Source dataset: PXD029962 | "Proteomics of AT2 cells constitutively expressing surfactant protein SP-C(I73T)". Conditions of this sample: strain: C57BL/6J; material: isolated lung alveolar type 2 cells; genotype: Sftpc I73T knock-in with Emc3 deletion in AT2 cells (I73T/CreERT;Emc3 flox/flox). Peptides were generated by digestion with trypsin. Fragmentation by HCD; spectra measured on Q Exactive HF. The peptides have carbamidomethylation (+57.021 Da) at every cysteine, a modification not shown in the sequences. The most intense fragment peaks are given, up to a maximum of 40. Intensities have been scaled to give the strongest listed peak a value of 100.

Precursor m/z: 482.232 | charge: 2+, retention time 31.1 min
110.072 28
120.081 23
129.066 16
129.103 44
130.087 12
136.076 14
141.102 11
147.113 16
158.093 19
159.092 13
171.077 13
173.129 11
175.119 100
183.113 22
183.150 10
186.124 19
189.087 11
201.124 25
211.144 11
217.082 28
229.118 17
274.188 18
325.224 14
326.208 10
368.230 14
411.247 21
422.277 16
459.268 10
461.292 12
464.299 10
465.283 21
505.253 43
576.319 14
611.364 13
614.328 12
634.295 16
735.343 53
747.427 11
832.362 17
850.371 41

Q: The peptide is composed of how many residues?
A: 8 amino acid residues.

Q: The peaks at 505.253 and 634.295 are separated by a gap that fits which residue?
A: The step is 129.042; glutamate (E) has residue mass 129.043 and matches it.

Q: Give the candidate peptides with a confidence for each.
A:
- IDTESGWR (confident)

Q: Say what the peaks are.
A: [(158.093, "y1-17"), (159.092, "W immonium"), (175.119, "y1"), (189.087, "internal DT-28"), (201.124, "a2"), (217.082, "internal DT"), (229.118, "b2"), (505.253, "y4"), (634.295, "y5"), (735.343, "y6"), (832.362, "y7-18"), (850.371, "y7")]

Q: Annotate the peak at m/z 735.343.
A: The annotation at m/z 735.343 is y6, which stands for the last 6 residues (TESGWR), charge 1+.